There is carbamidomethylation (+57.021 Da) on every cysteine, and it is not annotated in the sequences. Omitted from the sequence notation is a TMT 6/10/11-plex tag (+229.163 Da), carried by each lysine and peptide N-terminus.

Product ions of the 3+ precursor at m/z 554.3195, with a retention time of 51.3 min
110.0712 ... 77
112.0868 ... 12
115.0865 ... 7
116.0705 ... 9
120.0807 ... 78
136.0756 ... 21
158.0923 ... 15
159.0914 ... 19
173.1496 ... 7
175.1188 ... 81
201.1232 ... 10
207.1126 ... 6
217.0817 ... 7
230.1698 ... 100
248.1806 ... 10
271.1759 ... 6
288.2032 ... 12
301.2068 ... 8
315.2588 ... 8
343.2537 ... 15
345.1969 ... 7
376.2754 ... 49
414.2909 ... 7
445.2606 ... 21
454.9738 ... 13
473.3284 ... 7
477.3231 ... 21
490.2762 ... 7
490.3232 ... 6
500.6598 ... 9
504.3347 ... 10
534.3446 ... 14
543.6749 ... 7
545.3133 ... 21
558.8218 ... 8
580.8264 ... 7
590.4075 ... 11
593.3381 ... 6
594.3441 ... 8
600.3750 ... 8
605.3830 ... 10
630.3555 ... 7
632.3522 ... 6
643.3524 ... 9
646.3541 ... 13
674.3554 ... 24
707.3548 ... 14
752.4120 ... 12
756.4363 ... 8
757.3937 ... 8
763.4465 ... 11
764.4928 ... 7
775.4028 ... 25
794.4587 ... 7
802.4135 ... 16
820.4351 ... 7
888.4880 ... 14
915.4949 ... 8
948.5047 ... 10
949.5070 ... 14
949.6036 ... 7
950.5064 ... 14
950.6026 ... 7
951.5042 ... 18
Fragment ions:
230.1698  cleaved tag
175.1188  y1
775.4028  b5
674.3554  b4
545.3133  b3
343.2537  b1
158.0923  y1-NH3
888.4880  b6
112.0868  imm(R-NH3)
643.3524  y5-NH3
757.3937  b5-H2O
756.4363  y6-NH3
558.8218  y9++
315.2588  a1
ID: LSDETLLEISRR (99%)
Calculated mass: 1659.9358 Da; Precursor mass error: +0.5 ppm; Bond coverage: 6 of 11; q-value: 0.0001; Protein: Hexokinase-2 (Hk2, O08528); Residues: 31-42; Protein's organism: Mus musculus; Measured neutral mass: 1659.937 Da

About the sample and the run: Source species: Mus musculus. The sample: strain: C57BL/6N; sex: male and female mixed in TMT set. Protease for the digest: trypsin. Run on Orbitrap Exploris 240, fragmented with HCD.